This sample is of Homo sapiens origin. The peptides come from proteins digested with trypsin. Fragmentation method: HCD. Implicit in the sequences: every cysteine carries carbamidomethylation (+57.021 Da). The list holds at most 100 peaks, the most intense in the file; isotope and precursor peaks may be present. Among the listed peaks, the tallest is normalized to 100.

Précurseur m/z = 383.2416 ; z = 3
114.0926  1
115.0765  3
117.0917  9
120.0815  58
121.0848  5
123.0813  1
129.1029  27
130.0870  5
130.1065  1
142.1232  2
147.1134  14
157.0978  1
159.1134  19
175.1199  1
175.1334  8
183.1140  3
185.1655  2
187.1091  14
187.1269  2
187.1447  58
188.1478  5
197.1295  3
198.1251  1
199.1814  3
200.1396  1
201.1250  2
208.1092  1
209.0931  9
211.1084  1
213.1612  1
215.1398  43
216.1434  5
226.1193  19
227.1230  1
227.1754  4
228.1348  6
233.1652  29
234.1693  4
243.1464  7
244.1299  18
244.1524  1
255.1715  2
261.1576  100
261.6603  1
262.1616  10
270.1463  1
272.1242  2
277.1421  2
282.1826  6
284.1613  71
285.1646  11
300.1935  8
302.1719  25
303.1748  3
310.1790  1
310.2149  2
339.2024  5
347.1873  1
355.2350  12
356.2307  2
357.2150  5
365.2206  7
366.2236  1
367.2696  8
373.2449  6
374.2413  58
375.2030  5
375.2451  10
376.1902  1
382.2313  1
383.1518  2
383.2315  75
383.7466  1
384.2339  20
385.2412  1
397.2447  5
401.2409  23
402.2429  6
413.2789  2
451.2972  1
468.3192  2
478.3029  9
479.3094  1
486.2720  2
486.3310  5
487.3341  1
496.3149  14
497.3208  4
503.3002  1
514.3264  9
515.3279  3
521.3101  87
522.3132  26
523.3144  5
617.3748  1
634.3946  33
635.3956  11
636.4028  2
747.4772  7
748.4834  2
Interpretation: TISVILFLNK (99%)
Modified residues: none; Chemical formula: C55H94N12O14; Theoretical neutral mass: 1146.7012 Da; Mass error: +1.5 ppm; Explained intensity: 77%; Organism: Homo sapiens
Peak labels: 261.1576 y2+, 521.3101 y4+, 284.1613 b3-H2O+, 187.1447 a2+, 120.0815 imm(F), 374.2413 y3+, 215.1398 b2+, 634.3946 y5+, 129.1029 y1-H2O+, 522.3132 y4+ 13C, 302.1719 b3+, 401.2409 b4+, 159.1134 internal SV-CO, 244.1299 y2-NH3+, 187.1091 internal SV, 147.1134 y1+, 496.3149 b5-H2O+, 635.3956 y5+ 13C, 285.1646 b3-H2O+ 13C, 262.1616 y2+ 13C, 375.2451 y3+ 13C, 514.3264 b5+, 300.1935 internal ISV, 747.4772 y6+, 243.1464 y2-H2O+, 228.1348 internal LN, 402.2429 b4+ 13C, 282.1826 internal ISV-H2O, 373.2449 a4+, 188.1478 a2+ 13C, 486.3310 a5+, 216.1434 b2+ 13C, 130.0870 y1-NH3+, 375.2030 internal FLN, 121.0848 imm(F) 13C, 357.2150 y3-NH3+, 523.3144 y4+ 13C2, 227.1754 internal IL, 497.3208 b5-H2O+ 13C, 199.1814 internal IL-CO, 183.1140 internal IS-H2O, 515.3279 b5+ 13C, 197.1295 b2-H2O+, 303.1748 b3+ 13C, 748.4834 y6+ 13C, 356.2307 y3-H2O+, 636.4028 y5+ 13C2, 413.2789 internal ISVI, 201.1250 internal IS, 185.1655 internal VI-CO, 130.1065 y1-H2O+ 13C, 200.1396 internal LN-CO, 487.3341 a5+ 13C, 503.3002 y4-H2O+, 213.1612 internal VI, 244.1524 y2-H2O+ 13C